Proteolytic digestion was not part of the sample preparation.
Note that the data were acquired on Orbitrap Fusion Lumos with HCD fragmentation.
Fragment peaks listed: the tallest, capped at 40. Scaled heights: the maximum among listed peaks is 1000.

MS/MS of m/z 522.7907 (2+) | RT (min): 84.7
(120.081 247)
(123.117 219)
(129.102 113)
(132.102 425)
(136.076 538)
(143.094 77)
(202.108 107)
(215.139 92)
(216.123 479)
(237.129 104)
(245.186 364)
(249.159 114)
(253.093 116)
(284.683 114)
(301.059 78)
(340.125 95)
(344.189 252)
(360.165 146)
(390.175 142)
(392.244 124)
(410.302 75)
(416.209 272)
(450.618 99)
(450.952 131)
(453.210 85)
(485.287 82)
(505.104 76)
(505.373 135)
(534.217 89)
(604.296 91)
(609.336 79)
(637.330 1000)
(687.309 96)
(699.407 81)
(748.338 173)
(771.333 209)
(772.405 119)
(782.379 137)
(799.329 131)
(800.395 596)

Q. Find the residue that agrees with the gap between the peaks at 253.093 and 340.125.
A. The interval measures 87.032 and matches serine (S), residue mass 87.032.

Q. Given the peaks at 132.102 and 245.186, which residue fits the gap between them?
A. The gap equals 113.084 and corresponds to leucine or isoleucine (L/I), which has a residue mass of 113.084.

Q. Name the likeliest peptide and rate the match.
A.
- DHSIAIYLL [99%]

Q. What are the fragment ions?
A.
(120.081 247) unknown
(123.117 219) unknown
(129.102 113) unknown
(132.102 425) y1
(136.076 538) immonium Y
(143.094 77) unknown
(202.108 107) unknown
(215.139 92) unknown
(216.123 479) unknown
(237.129 104) unknown
(245.186 364) y2
(249.159 114) unknown
(253.093 116) b2
(284.683 114) unknown
(301.059 78) unknown
(340.125 95) b3
(344.189 252) unknown
(360.165 146) unknown
(390.175 142) unknown
(392.244 124) unknown
(410.302 75) unknown
(416.209 272) unknown
(450.618 99) unknown
(450.952 131) unknown
(453.210 85) b4
(485.287 82) unknown
(505.104 76) unknown
(505.373 135) unknown
(534.217 89) unknown
(604.296 91) unknown
(609.336 79) a6
(637.330 1000) b6
(687.309 96) unknown
(699.407 81) unknown
(748.338 173) unknown
(771.333 209) unknown
(772.405 119) unknown
(782.379 137) b7-H2O
(799.329 131) unknown
(800.395 596) b7

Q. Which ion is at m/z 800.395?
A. The ion at m/z 800.395 is b7, corresponding to the first 7 residues (DHSIAIY), charge 1+.

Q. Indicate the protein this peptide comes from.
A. Protein SCO2 homolog, mitochondrial (SCO2, O43819), residues 223 to 231.

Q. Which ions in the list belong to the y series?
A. y1 and y2.

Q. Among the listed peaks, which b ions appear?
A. b2, b3, b4, b6 and b7.